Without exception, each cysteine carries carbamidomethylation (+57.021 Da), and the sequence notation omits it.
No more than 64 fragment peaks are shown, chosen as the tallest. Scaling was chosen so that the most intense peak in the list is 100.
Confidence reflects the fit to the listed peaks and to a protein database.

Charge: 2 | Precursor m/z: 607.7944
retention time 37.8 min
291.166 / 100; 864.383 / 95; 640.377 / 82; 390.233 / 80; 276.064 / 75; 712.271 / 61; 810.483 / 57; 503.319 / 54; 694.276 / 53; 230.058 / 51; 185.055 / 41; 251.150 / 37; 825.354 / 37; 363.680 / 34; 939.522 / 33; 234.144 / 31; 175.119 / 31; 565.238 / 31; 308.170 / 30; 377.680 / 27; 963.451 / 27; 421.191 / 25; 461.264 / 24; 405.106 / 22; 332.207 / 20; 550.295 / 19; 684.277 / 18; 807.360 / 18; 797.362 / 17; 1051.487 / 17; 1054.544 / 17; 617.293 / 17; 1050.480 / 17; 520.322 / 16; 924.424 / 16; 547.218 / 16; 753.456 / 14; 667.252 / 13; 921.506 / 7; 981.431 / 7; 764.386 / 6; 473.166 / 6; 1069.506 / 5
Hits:
  CDEGLHLVGSK 0.99
Formula: C50H83N15O18S
Calculated mass: 1213.5761 Da
Error: -1.5 ppm
Taxon: Salmo salar
Residues whose order the peaks leave open: S10-K11
Peak annotations:
m/z 234.144: y2
m/z 251.150: internal-LH
m/z 276.064: b2
m/z 291.166: y3
m/z 308.170: internal-GLH
m/z 390.233: y4
m/z 405.106: b3
m/z 461.264: y9-H2O(2+)
m/z 503.319: y5
m/z 640.377: y6
m/z 684.277: a6
m/z 712.271: b6
m/z 753.456: y7
m/z 797.362: a7
m/z 810.483: y8
m/z 825.354: b7
m/z 921.506: y9-H2O
m/z 924.424: b8
m/z 939.522: y9
m/z 981.431: b9
m/z 1054.544: y10
Likely also present: EYKVDHSVGLECTER (3+, m/z 607.95): y1 175.119, y4 565.238, y5 694.276, y6 807.360, y7 864.383, y8 963.451, y9 1050.480

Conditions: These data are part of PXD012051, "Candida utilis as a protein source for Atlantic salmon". Sample: Salmo salar. Sample details: material: blood plasma. Cleavage enzyme: trypsin. Data were collected on Q Exactive.